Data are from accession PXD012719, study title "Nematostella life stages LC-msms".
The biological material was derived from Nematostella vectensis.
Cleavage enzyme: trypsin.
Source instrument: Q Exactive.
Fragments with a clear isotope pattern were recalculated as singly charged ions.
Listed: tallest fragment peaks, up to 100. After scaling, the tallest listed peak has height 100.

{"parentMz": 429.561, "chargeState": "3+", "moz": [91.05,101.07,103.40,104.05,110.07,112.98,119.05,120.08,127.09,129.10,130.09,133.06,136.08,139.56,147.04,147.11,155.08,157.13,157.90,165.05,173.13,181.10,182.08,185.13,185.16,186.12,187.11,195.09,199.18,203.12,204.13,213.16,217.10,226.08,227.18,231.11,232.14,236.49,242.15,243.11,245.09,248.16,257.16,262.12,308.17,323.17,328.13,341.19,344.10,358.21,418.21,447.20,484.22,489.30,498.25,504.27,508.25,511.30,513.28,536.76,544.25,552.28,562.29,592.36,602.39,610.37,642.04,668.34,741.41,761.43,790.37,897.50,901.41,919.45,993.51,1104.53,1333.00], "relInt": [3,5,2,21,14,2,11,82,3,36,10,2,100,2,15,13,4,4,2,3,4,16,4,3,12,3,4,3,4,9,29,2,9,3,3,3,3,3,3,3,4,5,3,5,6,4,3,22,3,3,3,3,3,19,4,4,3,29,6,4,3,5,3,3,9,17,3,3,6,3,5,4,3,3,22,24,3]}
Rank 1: FNQGVMVGIHGK, 99%
PTMs: none; Formula: C57H91N17O15S; Monoisotopic mass: 1285.6601 Da; Cleavages seen: 9 of 11; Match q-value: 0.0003; Species: Nematostella vectensis; Precursor neutral mass: 1285.661 Da
Peak identities: Imm-Q (101.07), Imm-M (104.05), Imm-H (110.07), Imm-F (120.08), y1-H2O (129.10), y1-NH3 (130.09), y1 (147.11), y2-H2O (186.12), y2-NH3 (187.11), y2 (204.13), b2-NH3 (245.09), b2 (262.12), int GIH (308.17), y3 (341.19), b4 (447.20), y5 (511.30), y10 2+ (513.28), y6 (610.37), y7 (741.41), y9 (897.50)